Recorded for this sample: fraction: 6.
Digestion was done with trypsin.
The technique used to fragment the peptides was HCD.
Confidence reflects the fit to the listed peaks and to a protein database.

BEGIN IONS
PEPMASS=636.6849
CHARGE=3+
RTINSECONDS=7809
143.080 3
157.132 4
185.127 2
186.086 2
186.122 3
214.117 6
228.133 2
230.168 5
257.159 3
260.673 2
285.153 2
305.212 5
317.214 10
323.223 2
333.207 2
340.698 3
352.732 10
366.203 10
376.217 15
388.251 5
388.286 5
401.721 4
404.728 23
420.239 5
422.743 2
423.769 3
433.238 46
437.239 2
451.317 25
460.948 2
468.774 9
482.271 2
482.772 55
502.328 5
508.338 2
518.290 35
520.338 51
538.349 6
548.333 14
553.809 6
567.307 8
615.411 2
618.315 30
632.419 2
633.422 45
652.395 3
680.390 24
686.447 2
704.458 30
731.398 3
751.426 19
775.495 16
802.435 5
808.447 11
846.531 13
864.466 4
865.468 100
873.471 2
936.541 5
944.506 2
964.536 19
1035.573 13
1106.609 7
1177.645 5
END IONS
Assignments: y1 (451.317); y2 (618.315); y3 (731.398); y3 2+ (366.203); y4 (802.435); y4 2+ (401.721); y5 (873.471); y5 2+ (437.239); y6 (944.506); b1 (420.239); b2 (567.307); b3 (680.390); b4 (751.426); b5 (808.447); b6 (865.468); b7 (964.536); b8 (1035.573); b9 (1106.609); b10 (1177.645); y2-H3PO4 (520.338); y2-H3PO4 2+ (260.673); y3-H3PO4 (633.422); y3-H3PO4 2+ (317.214); y4-H3PO4 (704.458); y4-H3PO4 2+ (352.732); y5-H3PO4 (775.495); y5-H3PO4 2+ (388.251); y6-H3PO4 (846.531); y6-H3PO4 2+ (423.769); a3 (652.395); a7 (936.541); int AA (143.080); int LA-CO (157.132); int LA (185.127); int AGG (186.086); int GGV (214.117); int GVA (228.133); int AGGV (285.153); tag ion (305.212)
Rank 1: [+304.2071]-DFLAGGVAAAIS[+79.9663]K[+304.2071]
Confidence in the match: 99%
Alternatives: none
Chemical formula: C71[13C]14H141N16[15N]4O26P | Calculated mass: 1907.0415 Da | Precursor mass error: -4.5 ppm | Intensity explained: 67% | Cleavages seen: 12 of 12 | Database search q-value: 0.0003 | Residues whose order the peaks leave open: none